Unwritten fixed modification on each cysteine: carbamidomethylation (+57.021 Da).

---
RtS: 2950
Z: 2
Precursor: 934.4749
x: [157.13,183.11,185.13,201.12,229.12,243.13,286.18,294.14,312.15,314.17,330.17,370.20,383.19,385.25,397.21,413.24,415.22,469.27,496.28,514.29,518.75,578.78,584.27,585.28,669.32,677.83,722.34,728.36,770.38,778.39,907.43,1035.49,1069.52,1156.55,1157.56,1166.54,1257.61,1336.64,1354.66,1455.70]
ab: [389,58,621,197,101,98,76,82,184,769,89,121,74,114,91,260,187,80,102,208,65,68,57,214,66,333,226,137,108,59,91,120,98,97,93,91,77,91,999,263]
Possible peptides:
* ALEVTPTSSFLHHQMGL (prob. 0.99)
Mods: none
Monoisotopic mass: 1866.9298 Da
Precursor mass error: +2.9 ppm
Share of listed intensity explained: 81%
Bonds covered: 9 of 16
From protein: Interferon-induced protein with tetratricopeptide repeats 5 (IFIT5, Q13325)
Location: 275-291
Neutral mass: 1866.935 Da
Stretches of unproven order: A1-L2, S9-L11, H13-L17
Fragment annotation: 157.13 a2+, 183.11 internal VT-H2O, 185.13 b2+, 201.12 internal VT, 229.12 internal EV, 243.13 internal LE, 286.18 a3+, 312.15 internal EVT-H2O, 314.17 b3+, 330.17 internal EVT, 385.25 a4+, 413.24 b4+, 496.28 b5-H2O+, 514.29 b5+, 578.78 y10++, 585.28 y5+, 677.83 y12++, 722.34 y6+, 728.36 y13++, 1069.52 y9+, 1156.55 y10+, 1257.61 y11+, 1336.64 y12-H2O+, 1354.66 y12+, 1455.70 y13+

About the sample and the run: Origin (species): Homo sapiens. Ions fragmented via HCD.